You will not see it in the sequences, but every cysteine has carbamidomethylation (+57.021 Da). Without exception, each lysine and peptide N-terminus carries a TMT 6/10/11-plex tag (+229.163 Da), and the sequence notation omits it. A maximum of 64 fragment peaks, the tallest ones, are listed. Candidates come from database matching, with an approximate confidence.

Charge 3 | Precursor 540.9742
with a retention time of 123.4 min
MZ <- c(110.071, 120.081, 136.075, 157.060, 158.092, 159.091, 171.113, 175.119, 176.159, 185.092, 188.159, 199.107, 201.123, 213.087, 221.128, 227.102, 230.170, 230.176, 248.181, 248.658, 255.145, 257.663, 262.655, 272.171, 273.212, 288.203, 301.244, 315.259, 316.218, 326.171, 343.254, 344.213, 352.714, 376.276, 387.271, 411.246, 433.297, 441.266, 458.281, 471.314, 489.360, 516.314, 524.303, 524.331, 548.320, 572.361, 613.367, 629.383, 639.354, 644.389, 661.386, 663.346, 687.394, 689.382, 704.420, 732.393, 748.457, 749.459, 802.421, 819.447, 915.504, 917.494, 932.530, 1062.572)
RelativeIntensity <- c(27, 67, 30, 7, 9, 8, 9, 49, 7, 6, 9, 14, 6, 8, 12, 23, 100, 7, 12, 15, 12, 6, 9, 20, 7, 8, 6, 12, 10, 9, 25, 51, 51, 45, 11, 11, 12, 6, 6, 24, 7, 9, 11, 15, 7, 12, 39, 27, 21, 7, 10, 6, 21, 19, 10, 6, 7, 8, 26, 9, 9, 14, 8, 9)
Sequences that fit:
  NPTFLDYIRPR (99%)
Modifications: only the fixed ones; Elemental formula: C72[13C]4H118N19[15N]O19; Calculated monoisotopic mass: 1619.8987 Da; Matched intensity: 57%; Backbone bonds with an ion: 7 of 10; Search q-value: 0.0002; Residues the ladder does not order: T3-F4, Y7-R9
Fragment matches:
mz,ion
175.119,y(1)
272.171,y(2)
704.420,y(5)
352.714,y(5)(2+)
819.447,y(6)
932.530,y(7)
639.354,y(10)(2+)
344.213,b(1)
441.266,b(2)
689.382,b(4)
917.494,b(6)
158.092,y(1)-NH3
255.145,y(2)-NH3
411.246,y(3)-NH3
524.331,y(4)-NH3
687.394,y(5)-NH3
802.421,y(6)-NH3
915.504,y(7)-NH3
1062.572,y(8)-NH3
524.303,b(3)-H2O
316.218,a(1)
661.386,a(4)
171.113,PT-CO internal
199.107,PT internal
120.081,imm F
136.075,imm Y
230.170,intact tag

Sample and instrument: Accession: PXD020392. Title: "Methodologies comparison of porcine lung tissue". Biological source: Sus scrofa domesticus. Sample conditions: material: lung tissue; tmt mix: control and hydrogen sulfide inhalation lung samples; fraction: fraction 4. Enzymatic digestion was performed using trypsin. Acquisition details: instrument Orbitrap Fusion Lumos, fragmentation HCD.